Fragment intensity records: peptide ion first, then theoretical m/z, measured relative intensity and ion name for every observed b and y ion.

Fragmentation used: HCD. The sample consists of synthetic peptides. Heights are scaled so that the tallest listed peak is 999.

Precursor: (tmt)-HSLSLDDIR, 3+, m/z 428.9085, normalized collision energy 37
175.119: 250 (y1)
184.118: 160 (b1++)
227.634: 130 (b2++)
284.176: 20 (b3++)
288.203: 999 (y2)
327.692: 50 (b4++)
367.229: 460 (b1)
403.230: 110 (y3)
454.261: 450 (b2)
518.257: 140 (y4)
567.345: 70 (b3)
631.341: 80 (y5)
654.377: 70 (b4)
718.373: 200 (y6)

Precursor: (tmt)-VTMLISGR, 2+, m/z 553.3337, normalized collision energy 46
175.119: 689 (y1)
232.140: 130 (y2)
319.172: 150 (y3)
329.239: 340 (b1)
430.286: 669 (b2)
432.257: 110 (y4)
545.341: 100 (y5)
561.327: 999 (b3)
674.411: 450 (b4)
676.381: 80 (y6)
777.429: 160 (y7)
787.495: 40 (b5)
874.527: 10 (b6)

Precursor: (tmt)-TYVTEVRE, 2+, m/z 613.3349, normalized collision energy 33
148.060: 30 (y1)
304.162: 30 (y2)
331.218: 170 (b1)
403.230: 999 (y3)
494.281: 130 (b2)
532.273: 20 (y4)
539.808: 350 (b7++)
593.350: 200 (b3)
633.320: 70 (y5)
694.397: 160 (b4)
732.389: 60 (y6)
823.440: 739 (b5)
895.452: 150 (y7)
922.508: 110 (b6)

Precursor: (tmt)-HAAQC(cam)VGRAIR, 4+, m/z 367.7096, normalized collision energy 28
175.119: 180 (y1)
184.118: 240 (b1++)
219.637: 280 (b2++)
255.155: 120 (b3++)
286.685: 110 (y5++)
288.203: 20 (y2)
319.185: 70 (b4++)
336.219: 170 (y6++)
359.240: 40 (y3)
367.229: 819 (b1)
399.200: 40 (b5++)
416.235: 749 (y7++)
438.266: 260 (b2)
480.264: 999 (y8++)
509.303: 190 (b3)
515.782: 509 (y9++)
551.301: 180 (y10++)

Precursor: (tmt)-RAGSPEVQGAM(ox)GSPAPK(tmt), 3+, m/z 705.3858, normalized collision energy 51
193.639: 20 (b1++)
237.168: 70 (y2++)
257.669: 20 (b3++)
301.185: 60 (b4++)
349.711: 40 (b5++)
376.276: 360 (y1)
386.271: 90 (b1)
414.232: 430 (b6++)
457.308: 20 (b2)
463.766: 80 (b7++)
473.328: 999 (y2)
527.796: 140 (b8++)
544.366: 100 (y3)
591.825: 30 (b10++)
601.362: 40 (b4)
641.418: 100 (y4)
698.415: 20 (b5)
728.450: 10 (y5)
785.472: 20 (y6)
827.457: 290 (b6)
926.526: 50 (b7)
1054.584: 20 (b8)
1111.606: 10 (b9)

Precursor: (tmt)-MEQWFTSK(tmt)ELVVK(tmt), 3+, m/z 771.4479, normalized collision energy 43
344.252: 50 (y4++)
361.211: 420 (b1)
376.276: 999 (y1)
475.344: 589 (y2)
490.253: 599 (b2)
574.413: 300 (y3)
587.402: 40 (y6++)
618.312: 639 (b3)
630.918: 90 (y7++)
681.442: 80 (y8++)
687.497: 210 (y4)
748.902: 100 (b8++)
754.976: 40 (y9++)
804.391: 290 (b4)
813.424: 340 (b9++)
816.539: 110 (y5)
869.966: 170 (b10++)
912.045: 30 (y11++)
919.500: 70 (b11++)
951.460: 160 (b5)
1052.507: 90 (b6)
1139.539: 60 (b7)